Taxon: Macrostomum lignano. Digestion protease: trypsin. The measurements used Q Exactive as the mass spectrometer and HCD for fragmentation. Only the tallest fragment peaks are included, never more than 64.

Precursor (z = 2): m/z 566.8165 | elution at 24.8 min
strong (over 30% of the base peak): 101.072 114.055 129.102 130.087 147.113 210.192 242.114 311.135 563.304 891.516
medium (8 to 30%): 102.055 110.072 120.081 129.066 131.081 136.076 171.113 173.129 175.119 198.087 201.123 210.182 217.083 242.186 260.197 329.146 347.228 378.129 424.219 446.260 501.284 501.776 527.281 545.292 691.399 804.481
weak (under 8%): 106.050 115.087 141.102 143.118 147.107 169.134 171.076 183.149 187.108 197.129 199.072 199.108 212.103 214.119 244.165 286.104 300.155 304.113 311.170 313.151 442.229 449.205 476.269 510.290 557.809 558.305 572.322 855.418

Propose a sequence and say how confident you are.
[Acetyl]-AQSLKSESIK (confidence 0.99)

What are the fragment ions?
101.072 = immonium Q | 102.055 = immonium E | 114.055 = b1 | 129.102 = y1-H2O | 130.087 = y1-NH3 | 147.113 = y1 | 173.129 = SL-CO internal | 199.072 = SE-H2O internal | 201.123 = SL internal | 214.119 = a2 | 217.083 = SE internal | 242.114 = b2 | 242.186 = y2-H2O | 260.197 = y2 | 286.104 = SES-H2O internal | 304.113 = SES internal | 311.135 = b3-H2O | 329.146 = b3 | 347.228 = y3 | 424.219 = b4-H2O | 442.229 = b4 | 446.260 = y8^2 | 476.269 = y4 | 501.284 = y9-H2O^2 | 501.776 = y9-NH3^2 | 510.290 = y9^2 | 545.292 = y5-H2O | 557.809 = parent-H2O^2 | 558.305 = parent-NH3^2 | 563.304 = y5 | 691.399 = y6 | 804.481 = y7 | 855.418 = b8-H2O | 891.516 = y8

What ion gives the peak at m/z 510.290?
Peak at m/z 510.290, assigned y9^2: the last 9 residues (QSLKSESIK), charge 2+.

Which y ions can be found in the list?
y1, y2, y3, y4, y5, y6, y7, y8 and y9.

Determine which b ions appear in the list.
b1, b2, b3 and b4.

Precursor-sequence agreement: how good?
Calculated m/z: 566.8141; error: +4.3 ppm.